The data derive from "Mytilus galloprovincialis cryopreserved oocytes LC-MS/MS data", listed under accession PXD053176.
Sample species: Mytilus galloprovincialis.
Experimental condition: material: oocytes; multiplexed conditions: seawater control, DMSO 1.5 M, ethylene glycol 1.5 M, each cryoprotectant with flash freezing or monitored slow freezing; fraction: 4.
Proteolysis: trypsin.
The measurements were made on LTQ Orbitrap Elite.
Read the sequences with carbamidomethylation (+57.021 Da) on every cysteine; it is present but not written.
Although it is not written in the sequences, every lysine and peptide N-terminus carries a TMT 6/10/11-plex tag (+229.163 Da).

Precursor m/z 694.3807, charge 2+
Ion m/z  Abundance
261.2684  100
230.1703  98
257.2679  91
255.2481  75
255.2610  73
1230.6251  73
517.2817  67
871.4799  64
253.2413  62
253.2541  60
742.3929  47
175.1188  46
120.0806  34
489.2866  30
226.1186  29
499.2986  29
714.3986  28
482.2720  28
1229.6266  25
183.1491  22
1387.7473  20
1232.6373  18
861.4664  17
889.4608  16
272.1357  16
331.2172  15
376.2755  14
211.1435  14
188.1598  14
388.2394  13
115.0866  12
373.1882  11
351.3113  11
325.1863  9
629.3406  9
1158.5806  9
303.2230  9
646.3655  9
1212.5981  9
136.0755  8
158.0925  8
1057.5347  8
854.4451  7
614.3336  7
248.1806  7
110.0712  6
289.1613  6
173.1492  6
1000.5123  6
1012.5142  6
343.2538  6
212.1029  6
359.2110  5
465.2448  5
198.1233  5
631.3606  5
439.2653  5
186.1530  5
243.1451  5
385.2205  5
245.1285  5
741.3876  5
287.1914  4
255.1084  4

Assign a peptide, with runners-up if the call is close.
TGEPQFPLNR [secure]

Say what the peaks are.
230.1703 whole tag | 517.2817 b(3)+ | 871.4799 y(7)+ | 742.3929 b(5)+ | 175.1188 y(1)+ | 120.0806 immonium F | 489.2866 a(3)+ | 499.2986 y(4)+ | 714.3986 a(5)+ | 482.2720 y(4)-NH3+ | 1387.7473 p+ | 861.4664 a(6)+ | 889.4608 b(6)+ | 272.1357 y(2)-NH3+ | 331.2172 b(1)+ | 388.2394 b(2)+ | 373.1882 int PQF | 325.1863 int PLN | 629.3406 y(5)-NH3+ | 303.2230 a(1)+ | 646.3655 y(5)+ | 158.0925 y(1)-NH3+ | 1057.5347 y(9)+ | 854.4451 y(7)-NH3+ | 614.3336 b(4)+ | 289.1613 y(2)+ | 1000.5123 y(8)+ | 385.2205 y(3)-NH3+

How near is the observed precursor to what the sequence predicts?
Theory gives m/z 694.3802; the error is then +0.7 ppm.